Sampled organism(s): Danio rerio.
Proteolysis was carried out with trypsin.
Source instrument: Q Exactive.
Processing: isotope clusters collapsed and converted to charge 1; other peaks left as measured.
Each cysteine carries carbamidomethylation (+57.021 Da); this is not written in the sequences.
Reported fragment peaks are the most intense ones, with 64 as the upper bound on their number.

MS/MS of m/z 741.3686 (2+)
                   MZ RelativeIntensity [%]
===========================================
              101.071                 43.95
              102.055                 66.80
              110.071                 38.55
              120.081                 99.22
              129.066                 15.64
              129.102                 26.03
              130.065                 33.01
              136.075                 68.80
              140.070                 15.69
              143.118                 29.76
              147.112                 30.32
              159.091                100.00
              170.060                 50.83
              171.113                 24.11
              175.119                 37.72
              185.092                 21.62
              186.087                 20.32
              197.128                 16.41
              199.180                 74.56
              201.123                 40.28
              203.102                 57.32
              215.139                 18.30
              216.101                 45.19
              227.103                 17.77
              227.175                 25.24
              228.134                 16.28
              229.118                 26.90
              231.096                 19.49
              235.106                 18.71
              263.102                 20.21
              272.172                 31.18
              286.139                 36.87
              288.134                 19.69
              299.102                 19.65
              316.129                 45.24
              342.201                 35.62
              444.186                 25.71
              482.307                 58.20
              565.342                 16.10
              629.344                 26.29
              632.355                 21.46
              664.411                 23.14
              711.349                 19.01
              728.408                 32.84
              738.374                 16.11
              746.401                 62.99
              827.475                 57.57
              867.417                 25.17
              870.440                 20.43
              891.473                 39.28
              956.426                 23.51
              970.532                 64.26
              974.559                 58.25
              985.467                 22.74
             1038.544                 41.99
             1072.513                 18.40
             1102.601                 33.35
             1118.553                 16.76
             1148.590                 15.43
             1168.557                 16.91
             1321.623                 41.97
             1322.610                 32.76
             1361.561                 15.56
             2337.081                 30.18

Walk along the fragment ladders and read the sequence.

The precursor appears at m/z 741.3686 with charge 2+; its neutral mass is 1480.723 Da.

In the y series, reading runs from the C-terminus and begins at water plus a proton (19.018):
y1 175.119: +156.101 = R
y2 272.172: +97.053 = P
y4 482.307: +210.135 = a gap that fits L/I + P (order open)
y5 629.344: +147.037 = M(+15.99)
y6 728.408: +99.064 = V
y7 891.473: +163.065 = Y
y8 1038.544: +147.071 = F
From the final y ion to the whole peptide (MH+): 443.19 = a stretch of undetermined residues

Reading from the N-terminal end, the b series starts at a proton (1.007):
b2 316.129: +315.122 = a gap that fits E + W (order open)
b3 444.186: +128.057 = Q

Putting the steps together: {315.122}QFYVM[Oxidation]{210.135}PR. This is not a full sequence.

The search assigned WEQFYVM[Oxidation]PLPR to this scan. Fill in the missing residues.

The gap of 315.122 is WE, calculated 315.122.
The gap of 210.135 is PL, calculated 210.137.
Peptide mass: 1480.717 Da (calculated).

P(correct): 99%
Ion assignments:
- y1, 175.119
- y2, 272.172
- y4, 482.307
- y5, 629.344
- y6, 728.408
- y7, 891.473
- y8, 1038.544
- b2, 316.129
- b3, 444.186
- y5-CH4SO, 565.342
- y6-CH4SO, 664.411
- y7-CH4SO, 827.475
- y9-CH4SO, 1102.601
- a2, 288.134
- Imm-Q, 101.071
- Imm-E, 102.055
- Imm-F, 120.081
- Imm-Y, 136.075
- Imm-W, 159.091